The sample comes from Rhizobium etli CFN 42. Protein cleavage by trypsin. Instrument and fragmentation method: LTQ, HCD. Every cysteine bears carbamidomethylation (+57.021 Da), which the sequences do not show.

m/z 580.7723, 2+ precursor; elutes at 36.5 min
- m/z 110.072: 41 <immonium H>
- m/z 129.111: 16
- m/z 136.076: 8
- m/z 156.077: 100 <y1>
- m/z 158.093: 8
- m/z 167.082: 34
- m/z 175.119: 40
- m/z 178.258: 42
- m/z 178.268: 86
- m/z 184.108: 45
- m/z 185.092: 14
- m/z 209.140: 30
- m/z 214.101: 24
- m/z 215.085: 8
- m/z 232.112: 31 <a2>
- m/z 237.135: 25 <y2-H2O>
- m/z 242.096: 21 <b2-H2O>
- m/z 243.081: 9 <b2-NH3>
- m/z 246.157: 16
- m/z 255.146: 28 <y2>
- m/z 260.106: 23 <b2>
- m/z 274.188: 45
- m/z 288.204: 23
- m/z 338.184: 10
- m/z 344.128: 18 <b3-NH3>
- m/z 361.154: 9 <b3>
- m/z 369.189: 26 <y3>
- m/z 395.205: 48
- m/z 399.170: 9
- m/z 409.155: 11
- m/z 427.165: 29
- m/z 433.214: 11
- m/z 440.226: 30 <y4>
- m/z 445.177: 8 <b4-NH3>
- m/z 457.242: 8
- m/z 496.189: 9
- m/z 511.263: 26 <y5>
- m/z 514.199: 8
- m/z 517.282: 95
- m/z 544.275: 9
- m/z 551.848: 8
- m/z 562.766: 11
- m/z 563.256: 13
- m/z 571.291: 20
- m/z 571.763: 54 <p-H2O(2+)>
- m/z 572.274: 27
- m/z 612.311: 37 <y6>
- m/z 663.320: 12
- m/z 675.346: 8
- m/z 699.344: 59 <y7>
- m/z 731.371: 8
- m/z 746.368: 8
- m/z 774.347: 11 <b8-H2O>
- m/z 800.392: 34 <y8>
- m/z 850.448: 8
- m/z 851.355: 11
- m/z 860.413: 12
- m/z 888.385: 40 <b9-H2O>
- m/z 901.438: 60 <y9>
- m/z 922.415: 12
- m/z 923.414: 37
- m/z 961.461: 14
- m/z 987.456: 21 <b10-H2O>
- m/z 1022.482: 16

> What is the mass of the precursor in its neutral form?
Subtract 1.00728 from the m/z and multiply the result by 2: 1159.530 Da.

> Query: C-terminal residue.
H, histidine.

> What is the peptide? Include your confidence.
1) QMTTSTAANVH (secure)

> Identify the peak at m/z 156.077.
Peak at m/z 156.077, assigned y1: the last residue (H), charge 1+.

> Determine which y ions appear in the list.
y1, y2, y3, y4, y5, y6, y7, y8 and y9.

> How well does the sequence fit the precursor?
theoretical_mz=580.7719; error=+0.8 ppm.

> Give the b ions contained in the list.
b2 and b3.